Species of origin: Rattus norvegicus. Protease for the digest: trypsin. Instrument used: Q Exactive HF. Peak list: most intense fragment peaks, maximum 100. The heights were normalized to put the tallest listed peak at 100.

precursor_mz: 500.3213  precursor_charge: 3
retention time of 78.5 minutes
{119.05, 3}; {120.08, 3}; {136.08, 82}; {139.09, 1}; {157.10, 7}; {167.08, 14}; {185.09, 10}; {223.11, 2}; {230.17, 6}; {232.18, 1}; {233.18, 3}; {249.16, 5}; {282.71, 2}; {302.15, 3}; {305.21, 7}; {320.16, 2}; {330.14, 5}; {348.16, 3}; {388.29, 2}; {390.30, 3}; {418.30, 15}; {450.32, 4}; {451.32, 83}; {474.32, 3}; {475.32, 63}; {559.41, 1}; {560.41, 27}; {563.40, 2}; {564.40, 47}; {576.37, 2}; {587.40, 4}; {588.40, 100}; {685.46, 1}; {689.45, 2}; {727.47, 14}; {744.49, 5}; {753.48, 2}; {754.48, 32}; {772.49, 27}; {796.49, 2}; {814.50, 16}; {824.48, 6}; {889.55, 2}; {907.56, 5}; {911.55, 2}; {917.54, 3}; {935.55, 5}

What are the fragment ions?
[(136.08, "imm Y"), (157.10, "int(PS-CO)"), (167.08, "int(PS-H2O)"), (185.09, "int(PS)"), (282.71, "y2^2+"), (305.21, "tag ion"), (330.14, "int(PSY-H2O)"), (348.16, "int(PSY)"), (390.30, "a1"), (418.30, "b1"), (451.32, "y1"), (475.32, "b2"), (560.41, "a3"), (564.40, "y2"), (588.40, "b3"), (685.46, "b4"), (727.47, "y3"), (744.49, "a5"), (754.48, "b5-H2O"), (772.49, "b5"), (796.49, "y4-H2O"), (814.50, "y4"), (907.56, "a6"), (911.55, "y5"), (917.54, "b6-H2O"), (935.55, "b6")]

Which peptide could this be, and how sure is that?
[TMTpro]-LGLPSYLK[TMTpro]
Probability correct: 99%
Close rivals: n/a

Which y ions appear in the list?
y1, y2, y3, y4 and y5.

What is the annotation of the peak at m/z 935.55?
The m/z 935.55 peak is b6, meaning the first 6 residues (LGLPSY), charge 1+.

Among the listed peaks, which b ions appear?
b1, b2, b3, b4, b5 and b6.

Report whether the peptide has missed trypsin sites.
Missed cleavages: none.